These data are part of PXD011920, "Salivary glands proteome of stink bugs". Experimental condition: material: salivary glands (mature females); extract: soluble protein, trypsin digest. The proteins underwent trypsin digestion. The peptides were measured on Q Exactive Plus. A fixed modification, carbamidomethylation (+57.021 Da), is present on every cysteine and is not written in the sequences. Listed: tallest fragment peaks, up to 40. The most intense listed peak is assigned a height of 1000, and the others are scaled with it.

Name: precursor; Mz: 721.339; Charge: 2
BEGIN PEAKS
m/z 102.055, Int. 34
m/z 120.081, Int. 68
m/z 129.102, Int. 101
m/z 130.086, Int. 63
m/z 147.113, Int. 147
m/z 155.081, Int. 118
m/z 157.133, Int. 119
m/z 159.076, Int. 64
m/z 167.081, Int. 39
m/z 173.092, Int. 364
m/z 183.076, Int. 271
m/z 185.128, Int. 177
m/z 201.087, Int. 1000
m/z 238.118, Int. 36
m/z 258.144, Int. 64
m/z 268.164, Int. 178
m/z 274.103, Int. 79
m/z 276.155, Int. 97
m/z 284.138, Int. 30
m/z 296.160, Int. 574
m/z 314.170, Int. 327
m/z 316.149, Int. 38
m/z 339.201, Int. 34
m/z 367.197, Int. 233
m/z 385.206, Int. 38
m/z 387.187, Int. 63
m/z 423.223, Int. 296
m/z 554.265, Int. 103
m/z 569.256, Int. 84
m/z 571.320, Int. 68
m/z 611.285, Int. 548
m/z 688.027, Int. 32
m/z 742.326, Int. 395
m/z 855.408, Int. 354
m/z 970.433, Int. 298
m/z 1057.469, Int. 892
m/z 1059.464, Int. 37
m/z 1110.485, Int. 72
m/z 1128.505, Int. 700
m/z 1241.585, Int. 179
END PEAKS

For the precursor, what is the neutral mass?
1440.663 Da; that is (m/z − 1.00728) times 2.

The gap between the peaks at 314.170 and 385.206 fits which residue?
Observed 71.036, residue mass 71.037, matched to alanine (A).

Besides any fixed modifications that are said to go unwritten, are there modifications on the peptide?
No, none to report.

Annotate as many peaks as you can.
147.113 = y1, 276.155 = y2, 423.223 = y3, 554.265 = y4, 611.285 = y5, 742.326 = y6, 855.408 = y7, 970.433 = y8, 1057.469 = y9, 1128.505 = y10, 1241.585 = y11, 201.087 = b2, 314.170 = b3, 385.206 = b4, 129.102 = y1-H2O, 130.086 = y1-NH3, 258.144 = y2-H2O, 1110.485 = y10-H2O, 183.076 = b2-H2O, 296.160 = b3-H2O, 367.197 = b4-H2O, 569.256 = b6-H2O, 102.055 = a1, 173.092 = a2, 157.133 = internal-AL-CO, 159.076 = internal-AS, 185.128 = internal-AL, 274.103 = internal-ASD, 316.149 = internal-SDL, 387.187 = internal-LASD, 120.081 = Imm-F

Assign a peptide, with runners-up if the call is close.
EALASDLMGMFEK
Confidence in the match: 0.99